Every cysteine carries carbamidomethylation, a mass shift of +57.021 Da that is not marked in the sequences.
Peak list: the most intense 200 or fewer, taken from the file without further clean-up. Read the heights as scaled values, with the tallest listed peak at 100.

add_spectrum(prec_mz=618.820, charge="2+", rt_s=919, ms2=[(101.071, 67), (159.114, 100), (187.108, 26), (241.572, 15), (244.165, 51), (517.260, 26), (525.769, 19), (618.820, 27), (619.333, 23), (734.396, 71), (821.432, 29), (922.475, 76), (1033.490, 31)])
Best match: SVQTSPQHQPK
Probability: 99%
Other candidates: none in contention
Modifications: none
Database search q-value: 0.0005
Species: Drosophila melanogaster
Neutral mass: 1235.625 Da
Identified fragments: 244.165: y(2); 734.396: y(6); 821.432: y(7); 922.475: y(8); 525.769: y(9)^2+; 187.108: b(2); 517.260: y(9)-NH3^2+; 159.114: a(2); 618.820: precursor^2+; 101.071: imm Q

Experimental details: The sample comes from Drosophila melanogaster. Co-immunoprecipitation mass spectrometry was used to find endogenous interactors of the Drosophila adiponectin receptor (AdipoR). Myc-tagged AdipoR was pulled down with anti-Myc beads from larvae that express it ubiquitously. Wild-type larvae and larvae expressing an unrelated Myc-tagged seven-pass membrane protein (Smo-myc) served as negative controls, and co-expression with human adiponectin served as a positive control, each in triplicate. Recorded for this sample: material: whole larvae lysate; extract: anti-Myc immunoprecipitation. Enzyme: trypsin. MS/MS acquired on Q Exactive.